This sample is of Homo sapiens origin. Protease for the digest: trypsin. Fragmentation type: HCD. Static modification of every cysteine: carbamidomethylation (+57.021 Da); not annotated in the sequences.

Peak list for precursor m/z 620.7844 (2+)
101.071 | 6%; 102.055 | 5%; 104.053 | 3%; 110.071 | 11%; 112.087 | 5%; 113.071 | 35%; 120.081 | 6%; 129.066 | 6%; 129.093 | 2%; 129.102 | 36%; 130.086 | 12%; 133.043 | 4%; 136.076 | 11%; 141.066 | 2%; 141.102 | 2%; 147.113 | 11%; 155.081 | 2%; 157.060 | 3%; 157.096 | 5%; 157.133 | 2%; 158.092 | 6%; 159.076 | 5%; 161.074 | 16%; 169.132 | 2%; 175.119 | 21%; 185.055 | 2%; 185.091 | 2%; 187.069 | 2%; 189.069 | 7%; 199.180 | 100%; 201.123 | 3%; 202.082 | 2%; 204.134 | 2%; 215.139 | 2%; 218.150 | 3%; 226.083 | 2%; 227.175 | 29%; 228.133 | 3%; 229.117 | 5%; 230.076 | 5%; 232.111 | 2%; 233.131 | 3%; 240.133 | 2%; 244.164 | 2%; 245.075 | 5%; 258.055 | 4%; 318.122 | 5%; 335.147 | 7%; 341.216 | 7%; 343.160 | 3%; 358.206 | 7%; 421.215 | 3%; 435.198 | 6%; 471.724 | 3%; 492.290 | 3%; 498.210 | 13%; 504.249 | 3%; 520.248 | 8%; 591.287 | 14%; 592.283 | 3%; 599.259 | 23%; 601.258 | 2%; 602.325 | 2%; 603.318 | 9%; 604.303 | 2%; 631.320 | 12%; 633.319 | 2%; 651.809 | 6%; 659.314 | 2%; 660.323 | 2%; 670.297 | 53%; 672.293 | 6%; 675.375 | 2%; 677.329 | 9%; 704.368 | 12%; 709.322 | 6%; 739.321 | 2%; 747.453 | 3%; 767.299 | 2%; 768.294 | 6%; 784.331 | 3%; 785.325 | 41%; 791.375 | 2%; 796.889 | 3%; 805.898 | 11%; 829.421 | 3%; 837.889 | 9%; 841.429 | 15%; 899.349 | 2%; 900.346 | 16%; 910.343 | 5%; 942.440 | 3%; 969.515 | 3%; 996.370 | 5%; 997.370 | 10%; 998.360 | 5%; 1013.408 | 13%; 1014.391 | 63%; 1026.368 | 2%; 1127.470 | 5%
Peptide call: IINDN(deam)ATYCR
Certainty: confident
Formula: C51H81N15O19S | Mass error: -0.9 ppm | Intensity explained: 52% | From protein: Nucleolar protein 56 (NOP56, O00567) | Location: 203-212
Ion assignments:
| m/z | ion |
|---|---|
| 175.119 | y1 |
| 335.147 | y2 |
| 498.210 | y3 |
| 599.259 | y4 |
| 670.297 | y5 |
| 785.325 | y6 |
| 900.346 | y7 |
| 1014.391 | y8 |
| 1127.470 | y9 |
| 227.175 | b2 |
| 341.216 | b3 |
| 158.092 | y1-NH3 |
| 318.122 | y2-NH3 |
| 767.299 | y6-H2O |
| 768.294 | y6-NH3 |
| 996.370 | y8-H2O |
| 997.370 | y8-NH3 |
| 199.180 | a2 |
| 159.076 | int N(deam)A-CO |
| 187.069 | int N(deam)A |
| 202.082 | int ND-CO |
| 228.133 | int IN |
| 230.076 | int ND |
| 343.160 | int IND |
| 112.087 | immonium R-NH3 |
| 133.043 | immonium C(cam) |
| 136.076 | immonium Y |